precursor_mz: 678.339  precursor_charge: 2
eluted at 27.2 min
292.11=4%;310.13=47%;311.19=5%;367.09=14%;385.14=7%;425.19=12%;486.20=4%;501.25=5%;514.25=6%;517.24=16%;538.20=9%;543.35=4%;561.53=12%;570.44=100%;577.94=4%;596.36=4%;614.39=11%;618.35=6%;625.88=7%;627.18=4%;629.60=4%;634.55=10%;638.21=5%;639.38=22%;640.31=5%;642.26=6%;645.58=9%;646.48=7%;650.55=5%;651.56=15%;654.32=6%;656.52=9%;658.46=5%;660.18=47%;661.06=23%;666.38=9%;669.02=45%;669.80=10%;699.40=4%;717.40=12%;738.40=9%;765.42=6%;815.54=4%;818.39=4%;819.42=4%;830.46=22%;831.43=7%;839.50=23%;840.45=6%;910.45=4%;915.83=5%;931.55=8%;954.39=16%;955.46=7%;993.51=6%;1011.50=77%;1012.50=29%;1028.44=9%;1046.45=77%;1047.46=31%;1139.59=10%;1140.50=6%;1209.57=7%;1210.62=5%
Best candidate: SEKGDTVTIDYK
Chance of being right: 99%
Other candidates: none found
Mods: none | Elemental formula: C58H94N14O23 | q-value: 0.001 | Precursor neutral mass: 1354.663 Da | Order not fixed by the main ion series: S1-E2
Peak assignments: y10++ = 570.44 | y9 = 1011.50 | b10 = 1046.45 | y2 = 310.13 | prec-H2O++ = 669.02 | b10 13C = 1047.46 | y9 13C = 1012.50 | y7 = 839.50 | y5 = 639.38 | y8 = 954.39 | b5 = 517.24 | y10-H2O++ = 561.53 | y3 = 425.19 | b7 = 717.40 | y10 = 1139.59 | y4 = 538.20 | y6 = 738.40 | b10-H2O = 1028.44 | b9 = 931.55 | b11 = 1209.57 | b4-NH3 = 385.14 | y8 13C = 955.46 | y7 13C = 840.45 | y10 13C = 1140.50 | b6 = 618.35 | y9-H2O = 993.51 | b11 13C = 1210.62 | y5 13C = 640.31 | b8 = 818.39 | b7-H2O = 699.40 | y2-H2O = 292.11

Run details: Cleavage enzyme: trypsin. Peptides were fragmented with CID and the spectra were recorded on LTQ Orbitrap Velos. Fragment tolerance: 0.5 m/z.